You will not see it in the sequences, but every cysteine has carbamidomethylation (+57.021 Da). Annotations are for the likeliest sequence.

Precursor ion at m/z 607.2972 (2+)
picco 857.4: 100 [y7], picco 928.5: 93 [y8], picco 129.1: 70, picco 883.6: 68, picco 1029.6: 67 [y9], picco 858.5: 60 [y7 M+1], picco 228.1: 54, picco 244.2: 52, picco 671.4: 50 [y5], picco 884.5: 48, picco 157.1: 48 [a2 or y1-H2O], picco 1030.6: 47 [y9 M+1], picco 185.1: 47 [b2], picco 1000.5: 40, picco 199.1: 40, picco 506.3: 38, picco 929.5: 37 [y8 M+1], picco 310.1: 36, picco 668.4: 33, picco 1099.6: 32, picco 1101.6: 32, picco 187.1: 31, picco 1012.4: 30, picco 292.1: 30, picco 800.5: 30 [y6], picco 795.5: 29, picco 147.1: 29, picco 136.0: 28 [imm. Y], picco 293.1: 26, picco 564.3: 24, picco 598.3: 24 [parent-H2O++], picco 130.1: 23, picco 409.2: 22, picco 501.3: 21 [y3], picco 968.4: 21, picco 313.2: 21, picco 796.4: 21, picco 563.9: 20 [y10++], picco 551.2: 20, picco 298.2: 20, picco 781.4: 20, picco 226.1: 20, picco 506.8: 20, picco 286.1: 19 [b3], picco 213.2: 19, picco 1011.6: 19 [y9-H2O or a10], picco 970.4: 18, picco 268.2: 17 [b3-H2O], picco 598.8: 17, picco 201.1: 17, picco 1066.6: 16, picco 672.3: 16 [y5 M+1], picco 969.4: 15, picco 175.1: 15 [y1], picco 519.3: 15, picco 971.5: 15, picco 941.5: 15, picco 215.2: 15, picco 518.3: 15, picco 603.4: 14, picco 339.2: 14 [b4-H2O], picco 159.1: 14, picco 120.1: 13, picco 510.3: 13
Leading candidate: SPTAGEGLYYR - 0.99
Modifications: none; Formula: C54H80N14O18; Matched intensity: 39%; Backbone bonds with an ion: 8 of 10; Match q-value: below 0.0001; Protein match: DNA-directed RNA polymerase subunit Rpo5 (rpo5, A9A458); Taxon: Nitrosopumilus maritimus; Residues the ladder does not order: G7-L8

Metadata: The origin of the sample is Nitrosopumilus maritimus SCM1. Conditions of this sample: strain: SCM1; material: whole cells; medium: trace metal clean medium with 1 mM ammonia. Enzyme used for proteolysis: trypsin. The peptides were measured on Orbitrap Fusion. Fragment m/z values are accurate only to about 0.5.